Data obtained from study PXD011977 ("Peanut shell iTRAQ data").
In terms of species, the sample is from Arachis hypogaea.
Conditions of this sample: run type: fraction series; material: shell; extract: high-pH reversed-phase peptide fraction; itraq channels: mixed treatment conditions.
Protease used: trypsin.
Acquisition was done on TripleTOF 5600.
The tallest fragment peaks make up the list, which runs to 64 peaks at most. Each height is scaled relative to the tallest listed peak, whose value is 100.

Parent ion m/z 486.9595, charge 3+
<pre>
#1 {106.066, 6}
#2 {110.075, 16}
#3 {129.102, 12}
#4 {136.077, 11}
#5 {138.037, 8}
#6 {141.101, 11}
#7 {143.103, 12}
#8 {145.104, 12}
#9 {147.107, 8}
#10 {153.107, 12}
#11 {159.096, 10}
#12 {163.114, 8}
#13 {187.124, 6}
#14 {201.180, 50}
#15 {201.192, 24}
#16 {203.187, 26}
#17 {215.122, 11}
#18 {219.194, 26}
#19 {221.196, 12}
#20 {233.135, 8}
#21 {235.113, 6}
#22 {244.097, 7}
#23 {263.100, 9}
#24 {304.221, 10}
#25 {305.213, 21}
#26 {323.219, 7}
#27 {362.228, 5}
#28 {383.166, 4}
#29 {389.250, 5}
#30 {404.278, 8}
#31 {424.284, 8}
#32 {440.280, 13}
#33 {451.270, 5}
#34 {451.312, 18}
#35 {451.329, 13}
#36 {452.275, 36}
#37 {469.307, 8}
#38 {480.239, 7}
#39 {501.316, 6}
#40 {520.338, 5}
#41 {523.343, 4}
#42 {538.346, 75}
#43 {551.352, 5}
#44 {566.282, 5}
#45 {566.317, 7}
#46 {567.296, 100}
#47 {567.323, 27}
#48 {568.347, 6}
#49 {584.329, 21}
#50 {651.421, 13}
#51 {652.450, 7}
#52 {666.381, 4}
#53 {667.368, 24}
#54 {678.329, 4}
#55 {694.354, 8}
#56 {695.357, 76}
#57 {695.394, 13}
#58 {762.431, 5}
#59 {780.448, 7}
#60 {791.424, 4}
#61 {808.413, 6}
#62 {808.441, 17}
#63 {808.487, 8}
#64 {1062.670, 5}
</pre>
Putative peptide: [iTRAQ8plex]-FDQLLSK[iTRAQ8plex]
Reliability: high
PTMs: an iTRAQ 8-plex tag on the N-terminus and an iTRAQ 8-plex tag on K7 | Error: -9.4 ppm | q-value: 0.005 | Observed mass: 1457.857 Da | Residues whose order the peaks leave open: none
Peak annotations:
424.284  a1
451.312  y1
452.275  b1
520.338  y2-H2O
538.346  y2
567.296  b2
651.421  y3
667.368  a3
678.329  b3-NH3
695.357  b3
780.448  a4
808.441  b4